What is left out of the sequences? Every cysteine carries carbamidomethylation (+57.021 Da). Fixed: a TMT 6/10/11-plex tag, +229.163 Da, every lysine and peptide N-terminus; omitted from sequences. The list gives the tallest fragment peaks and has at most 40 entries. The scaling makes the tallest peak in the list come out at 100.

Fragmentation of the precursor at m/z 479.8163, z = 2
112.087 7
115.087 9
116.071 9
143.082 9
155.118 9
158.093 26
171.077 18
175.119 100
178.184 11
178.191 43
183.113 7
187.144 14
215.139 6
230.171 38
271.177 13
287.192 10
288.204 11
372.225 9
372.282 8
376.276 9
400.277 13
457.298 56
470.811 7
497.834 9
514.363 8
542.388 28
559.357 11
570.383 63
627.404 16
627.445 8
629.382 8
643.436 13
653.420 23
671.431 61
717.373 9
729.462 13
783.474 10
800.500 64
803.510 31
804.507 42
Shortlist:
- GLGLTLR (prob. 0.98)
Share of listed intensity explained: 60%
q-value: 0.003
From protein: Cap-specific mRNA (nucleoside-2'-O-)-methyltransferase 1 (CMTR1, Q8N1G2)
Position in protein: 127-133
Observed mass: 957.618 Da
Matched peaks: Imm-R-NH3 (112.09) | y1-NH3 (158.09) | y1 (175.12) | LT-CO internal (187.14) | LT internal (215.14) | cleaved tag (230.17) | y2-NH3 (271.18) | b1 (287.19) | y2 (288.20) | y3-NH3 (372.23) | a2 (372.28) | b2 (400.28) | b3 (457.30) | precursor-H2O^2 (470.81) | a4 (542.39) | y5 (559.36) | b4 (570.38) | a5 (643.44) | b5-H2O (653.42) | b5 (671.43)

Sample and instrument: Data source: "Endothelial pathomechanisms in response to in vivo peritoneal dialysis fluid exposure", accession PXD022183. The sample material stems from Homo sapiens. The peptides result from digestion with trypsin. Instrument and fragmentation method: Q Exactive, HCD.